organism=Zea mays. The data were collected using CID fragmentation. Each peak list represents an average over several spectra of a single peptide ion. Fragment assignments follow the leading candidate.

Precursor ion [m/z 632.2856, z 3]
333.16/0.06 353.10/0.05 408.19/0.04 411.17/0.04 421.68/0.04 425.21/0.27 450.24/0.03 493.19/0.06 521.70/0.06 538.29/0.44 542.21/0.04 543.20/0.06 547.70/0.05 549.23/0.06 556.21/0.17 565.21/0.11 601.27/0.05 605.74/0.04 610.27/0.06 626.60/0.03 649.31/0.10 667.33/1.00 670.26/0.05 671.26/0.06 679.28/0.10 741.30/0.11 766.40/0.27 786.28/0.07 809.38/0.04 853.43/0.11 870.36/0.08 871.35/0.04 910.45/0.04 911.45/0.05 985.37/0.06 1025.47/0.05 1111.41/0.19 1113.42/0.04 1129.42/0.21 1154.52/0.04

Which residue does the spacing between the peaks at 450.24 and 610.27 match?
Here the gap is 160.03, a match for cysteine (C) with carbamidomethylation with its residue mass of 160.03.

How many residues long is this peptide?
Peptide length = 16 residues.

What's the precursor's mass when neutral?
The calculation (m/z − 1.00728) × 3 returns 1893.835 Da.

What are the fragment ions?
y3 +YSR at 425.21 | y4 +I at 538.29 | y5 +E at 667.33 | y6 +V at 766.40 | y7 +S at 853.43 | y8 +G at 910.45 | y9 +D at 1025.47 | y10 +E at 1154.52 | b4 at 450.24 | b5 +C[+57.0215] at 610.27 | b6 +M at 741.30 | b7 +E at 870.36 | b8 +D at 985.37 | b8^2 at 493.19 | b9^2 +G at 521.70 | b10 +S at 1129.42 | b10^2 at 565.21 | b12^2 +VE at 679.28 | y3-17 at 408.19 | y5-18 at 649.31 | b10-18 at 1111.41 | b10-18^2 at 556.21 | b11-18^2 at 605.74 | b12-18^2 at 670.26 | precursor-17^3 at 626.60 | IHC[+57.0215]M internal at 542.21 | b7 M+1 at 871.35 | y8 M+1 at 911.45

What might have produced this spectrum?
{"AQIHC[+57.0215]MEDGSVEIYSR": "99%"}

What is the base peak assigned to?
The ion y5 gives the peak at m/z 667.33; it corresponds to the last 5 residues (EIYSR), charge 1+.

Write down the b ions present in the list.
b4, b5, b6, b7, b8, b9, b10 and b12.